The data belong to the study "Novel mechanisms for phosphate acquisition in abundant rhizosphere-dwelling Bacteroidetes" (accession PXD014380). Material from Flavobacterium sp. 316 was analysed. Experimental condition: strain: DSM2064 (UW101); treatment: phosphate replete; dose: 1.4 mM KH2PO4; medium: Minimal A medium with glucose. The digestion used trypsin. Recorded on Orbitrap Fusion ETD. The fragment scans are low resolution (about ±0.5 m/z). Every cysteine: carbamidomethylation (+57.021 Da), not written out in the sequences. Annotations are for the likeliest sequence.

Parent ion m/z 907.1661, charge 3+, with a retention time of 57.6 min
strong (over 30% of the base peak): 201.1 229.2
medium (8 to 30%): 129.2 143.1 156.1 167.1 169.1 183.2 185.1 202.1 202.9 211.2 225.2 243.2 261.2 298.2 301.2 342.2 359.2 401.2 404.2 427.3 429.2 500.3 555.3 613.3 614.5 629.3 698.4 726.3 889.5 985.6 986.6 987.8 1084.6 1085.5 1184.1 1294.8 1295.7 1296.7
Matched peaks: 201.1 [a2], 211.2 [b2-18], 229.2 [b2], 342.2 [b3], 629.3 [b6], 698.4 [a7], 726.3 [b7], 985.6 [y9], 1084.6 [y10], 1294.8 [y12]
First choice: DILGDDPLTDKIEPIVPAEMALLIK
Posterior probability: 0.90
Next best: nothing close
Modified residues: none
Elemental formula: C123H207N27O39S
Precursor mass error: -0.0 ppm
Bond coverage: 7 of 24
Order not shown by the fragments: D1-I2, G4-D6, L8-E13, P14-I15, P17-K25